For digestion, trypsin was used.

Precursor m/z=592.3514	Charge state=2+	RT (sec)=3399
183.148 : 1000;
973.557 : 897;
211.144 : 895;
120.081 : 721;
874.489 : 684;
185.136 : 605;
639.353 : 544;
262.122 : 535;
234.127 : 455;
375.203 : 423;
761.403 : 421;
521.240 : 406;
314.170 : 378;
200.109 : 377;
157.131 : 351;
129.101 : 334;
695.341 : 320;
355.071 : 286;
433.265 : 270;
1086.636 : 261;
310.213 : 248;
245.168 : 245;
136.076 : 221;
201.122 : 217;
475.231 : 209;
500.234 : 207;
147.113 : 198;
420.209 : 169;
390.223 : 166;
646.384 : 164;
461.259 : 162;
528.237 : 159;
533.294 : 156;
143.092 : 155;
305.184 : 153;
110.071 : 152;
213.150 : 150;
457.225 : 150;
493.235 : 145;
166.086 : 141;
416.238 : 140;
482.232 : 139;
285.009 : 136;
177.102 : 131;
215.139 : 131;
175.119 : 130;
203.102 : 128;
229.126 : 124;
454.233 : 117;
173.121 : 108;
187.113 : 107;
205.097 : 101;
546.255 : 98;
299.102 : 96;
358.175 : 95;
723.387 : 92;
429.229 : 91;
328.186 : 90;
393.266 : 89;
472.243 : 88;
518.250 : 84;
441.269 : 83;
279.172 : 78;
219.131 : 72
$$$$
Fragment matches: 147.113 -> y1 +K, 305.184 -> y3 +SA, 420.209 -> y4 +D, 533.294 -> y5 +I, 646.384 -> y6 +I, 761.403 -> y7 +D, 874.489 -> y8 +I, 973.557 -> y9 +V, 1086.636 -> y10 +L, 211.144 -> b2 +PL, 310.213 -> b3 +V, 129.101 -> y1-H2O, 201.122 -> y2-NH3, 183.148 -> a2, 328.186 -> VID internal, 441.269 -> LVID internal
Proposed peptides:
1. PLVIDIIDSAK (confidence 99%)
Modified residues: none
Calculated monoisotopic mass: 1182.6860 Da
Error: +1.9 ppm
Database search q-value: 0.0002
Observed mass: 1182.688 Da
Termini: one end was not made by the enzyme
Order not fixed by the main ion series: S9-A10